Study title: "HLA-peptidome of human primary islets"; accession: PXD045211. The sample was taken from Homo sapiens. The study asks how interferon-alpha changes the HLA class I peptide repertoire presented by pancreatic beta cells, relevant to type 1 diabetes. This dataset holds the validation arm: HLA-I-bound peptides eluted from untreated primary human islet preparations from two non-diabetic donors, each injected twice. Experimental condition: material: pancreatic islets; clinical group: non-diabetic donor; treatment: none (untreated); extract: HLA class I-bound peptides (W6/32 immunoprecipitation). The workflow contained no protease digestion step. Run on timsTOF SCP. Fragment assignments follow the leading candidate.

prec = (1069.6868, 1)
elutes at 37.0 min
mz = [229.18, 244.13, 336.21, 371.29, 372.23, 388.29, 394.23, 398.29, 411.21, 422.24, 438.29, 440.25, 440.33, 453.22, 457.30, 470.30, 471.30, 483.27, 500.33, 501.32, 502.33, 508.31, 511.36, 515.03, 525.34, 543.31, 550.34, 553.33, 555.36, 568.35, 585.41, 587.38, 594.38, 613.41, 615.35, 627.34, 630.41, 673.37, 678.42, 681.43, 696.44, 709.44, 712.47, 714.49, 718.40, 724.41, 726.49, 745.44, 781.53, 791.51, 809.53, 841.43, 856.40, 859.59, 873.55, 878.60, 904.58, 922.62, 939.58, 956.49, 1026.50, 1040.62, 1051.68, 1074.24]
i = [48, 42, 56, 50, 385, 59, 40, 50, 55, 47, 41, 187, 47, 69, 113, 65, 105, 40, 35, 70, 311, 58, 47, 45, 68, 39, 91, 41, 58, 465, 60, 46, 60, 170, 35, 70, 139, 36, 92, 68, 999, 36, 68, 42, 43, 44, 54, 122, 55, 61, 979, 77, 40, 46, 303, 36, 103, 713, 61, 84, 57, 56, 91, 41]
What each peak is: internal-KD = 244.13, internal-KDK = 372.23, b4-H2O = 422.24, b4 = 440.25, internal-VKDK = 471.30, internal-KDKK = 500.33, y4 = 502.33, b5-H2O = 550.34, b5 = 568.35, y5-NH3 = 613.41, y5 = 630.41, b6-H2O = 678.42, b6 = 696.44, y6 = 745.44, a7 = 781.53, b7-H2O = 791.51, b7 = 809.53, y7 = 873.55, b8-H2O = 904.58, b8 = 922.62, p-H2O = 1051.68
First choice: PVKDKKLLE - probable, 90%
Modified residues: none | Elemental formula: C49H88N12O14 | Error: +23.6 ppm | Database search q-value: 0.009 | Source protein: ATP synthase F(0) complex subunit f, mitochondrial (ATP5MF, P56134) | Residues: 12-20 | Organism: Homo sapiens | Measured neutral mass: 1068.680 Da